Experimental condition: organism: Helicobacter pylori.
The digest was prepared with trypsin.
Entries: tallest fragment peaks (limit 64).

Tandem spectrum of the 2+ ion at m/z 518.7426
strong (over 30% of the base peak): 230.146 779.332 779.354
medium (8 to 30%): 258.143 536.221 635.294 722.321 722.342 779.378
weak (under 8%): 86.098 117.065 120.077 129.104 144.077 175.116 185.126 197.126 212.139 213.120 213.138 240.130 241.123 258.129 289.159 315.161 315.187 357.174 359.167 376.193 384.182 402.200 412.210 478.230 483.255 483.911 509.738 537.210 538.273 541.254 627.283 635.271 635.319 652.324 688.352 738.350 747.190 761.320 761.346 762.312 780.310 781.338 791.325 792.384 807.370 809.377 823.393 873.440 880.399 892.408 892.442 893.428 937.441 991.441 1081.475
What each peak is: [(779.354, "y8"), (230.146, "a2"), (536.221, "y5"), (258.143, "b2"), (635.294, "y6"), (722.321, "y7"), (117.065, "a1"), (384.182, "b4-H2O"), (376.193, "y4"), (761.346, "y8-H2O"), (240.130, "b2-H2O"), (315.161, "b3"), (402.200, "b4"), (483.255, "b5-H2O"), (359.167, "y4-NH3"), (892.442, "y9"), (175.116, "y1"), (289.159, "y3"), (762.312, "y8-NH3"), (86.098, "L/I immonium"), (509.738, "prec-H2O 2+")]
Candidates, best first:
  (+57.02)-SLGSVC(+57.02)SGGR [80%]